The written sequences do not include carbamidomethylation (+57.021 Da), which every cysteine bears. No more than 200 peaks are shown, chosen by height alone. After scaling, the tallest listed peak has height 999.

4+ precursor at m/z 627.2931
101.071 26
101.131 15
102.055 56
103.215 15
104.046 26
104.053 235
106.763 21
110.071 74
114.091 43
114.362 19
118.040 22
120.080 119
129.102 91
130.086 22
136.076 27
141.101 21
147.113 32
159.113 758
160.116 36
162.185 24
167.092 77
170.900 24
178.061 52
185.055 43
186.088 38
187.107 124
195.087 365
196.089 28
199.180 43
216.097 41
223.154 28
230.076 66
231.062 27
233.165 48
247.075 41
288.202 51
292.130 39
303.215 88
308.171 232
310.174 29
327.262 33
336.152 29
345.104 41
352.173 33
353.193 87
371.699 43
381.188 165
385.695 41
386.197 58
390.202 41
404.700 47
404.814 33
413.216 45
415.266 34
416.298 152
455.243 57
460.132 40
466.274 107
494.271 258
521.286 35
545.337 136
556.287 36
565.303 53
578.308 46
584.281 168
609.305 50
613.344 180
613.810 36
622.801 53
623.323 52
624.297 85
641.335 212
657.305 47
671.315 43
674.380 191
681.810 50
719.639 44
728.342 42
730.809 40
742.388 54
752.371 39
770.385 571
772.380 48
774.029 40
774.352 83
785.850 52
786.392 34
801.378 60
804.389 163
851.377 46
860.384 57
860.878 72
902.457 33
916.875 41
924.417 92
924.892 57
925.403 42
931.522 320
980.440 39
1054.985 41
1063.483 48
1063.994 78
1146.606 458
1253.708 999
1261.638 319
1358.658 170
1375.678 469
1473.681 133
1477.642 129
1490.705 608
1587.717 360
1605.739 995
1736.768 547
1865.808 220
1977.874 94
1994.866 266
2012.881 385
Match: SVGHIFEMDDNDSQKEEEIRK (99%)
Modifications: none; Chemical formula: C104H164N30O40S; Calculated monoisotopic mass: 2505.1442 Da; Precursor mass error: -0.4 ppm; Explained intensity: 75%; Precursor neutral mass: 2505.143 Da
Assigned peaks:
ion	m/z
y13	1605.739
a2	159.113
y12	1490.705
b7	770.385
y14	1736.768
y11	1375.678
y9	1146.606
y16	2012.881
int(GH)	195.087
y13-H2O	1587.717
y7	931.522
y10	1261.638
y16-H2O	1994.866
b5	494.271
Imm-M	104.053
int(GHI)	308.171
y15	1865.808
b6	641.335
y5	674.380
a6	613.344
y11-NH3	1358.658
b4	381.188
y3	416.298
y4	545.337
y12-NH3	1473.681
b2	187.107
Imm-F	120.080
a5	466.274
y15-H2O++	924.417
y1-H2O	129.102
y2	303.215
a4	353.193
int(GH-CO)	167.092
Imm-H	110.071
y14-NH3++ isotope	860.878
int(DN)	230.076
y14-NH3++	860.384
y15-NH3++	924.892
Imm-E	102.055
a7	742.388
p-H2O++++	622.801
y9-NH3++	565.303
b6-H2O	623.323
y17++	1063.483
int(SQ)	216.097
int(MD)	247.075
int(DDN)	345.104
b7++	385.695
y17-NH3++	1054.985
int(IFE)	390.202
b16++	916.875
y19+++	774.029
int(DDND)	460.132
b7-H2O	752.371
a2 isotope	160.116
y8-H2O++	521.286
y6-NH3	786.392
y1	147.113
int(GH) isotope	196.089
int(DD)	231.062
Imm-Q	101.071
y1-NH3	130.086

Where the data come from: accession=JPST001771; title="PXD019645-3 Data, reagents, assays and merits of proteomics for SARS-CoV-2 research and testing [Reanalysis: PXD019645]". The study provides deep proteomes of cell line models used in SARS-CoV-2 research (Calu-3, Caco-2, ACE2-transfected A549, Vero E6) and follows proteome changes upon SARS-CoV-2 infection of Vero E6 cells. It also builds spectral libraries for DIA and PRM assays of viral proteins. Cleaved with trypsin. Source instrument: Orbitrap Fusion Lumos.